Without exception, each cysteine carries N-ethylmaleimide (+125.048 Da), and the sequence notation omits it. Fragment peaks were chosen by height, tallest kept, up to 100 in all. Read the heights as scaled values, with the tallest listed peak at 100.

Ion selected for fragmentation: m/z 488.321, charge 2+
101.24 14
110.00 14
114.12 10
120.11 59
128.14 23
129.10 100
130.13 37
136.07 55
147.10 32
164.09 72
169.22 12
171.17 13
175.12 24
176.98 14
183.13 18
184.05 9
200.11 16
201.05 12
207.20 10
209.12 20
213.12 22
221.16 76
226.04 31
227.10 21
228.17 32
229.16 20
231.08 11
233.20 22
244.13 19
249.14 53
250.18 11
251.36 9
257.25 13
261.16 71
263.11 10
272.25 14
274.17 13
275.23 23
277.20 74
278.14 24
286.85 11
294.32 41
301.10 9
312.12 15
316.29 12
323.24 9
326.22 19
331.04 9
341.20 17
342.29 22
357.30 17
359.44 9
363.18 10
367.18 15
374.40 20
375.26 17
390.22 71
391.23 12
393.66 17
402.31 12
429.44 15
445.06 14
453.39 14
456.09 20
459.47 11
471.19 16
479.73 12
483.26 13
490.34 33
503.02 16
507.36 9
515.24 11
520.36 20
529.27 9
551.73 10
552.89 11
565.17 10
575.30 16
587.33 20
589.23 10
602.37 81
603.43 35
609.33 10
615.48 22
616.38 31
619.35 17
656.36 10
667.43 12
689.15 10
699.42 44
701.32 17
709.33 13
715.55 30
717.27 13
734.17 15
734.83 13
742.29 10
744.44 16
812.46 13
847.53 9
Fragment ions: 110.00 [imm. H] | 129.10 [y1-H2O] | 136.07 [a1] | 147.10 [y1] | 164.09 [b1] | 244.13 [y2-NH3 or y4^2+] | 249.14 [a2] | 261.16 [y2] | 277.20 [b2] | 390.22 [b3] | 391.23 [b3 13C] | 602.37 [b5] | 603.43 [b5 13C] | 699.42 [y6] | 715.55 [b6] | 812.46 [y7 or b7-NH3]
Best candidate: (+26)-HLIVLINK
Probability: 80%
Alternatives: n/a
Precursor neutral mass: 974.627 Da

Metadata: The study covers Homo sapiens and Mus musculus. The sample: extract: in-gel tryptic digest. For digestion, trypsin was used. Mass spectrometer: Orbitrap Fusion Lumos. Fragmentation method: HCD. Expect fragment mass errors of up to 0.5 m/z.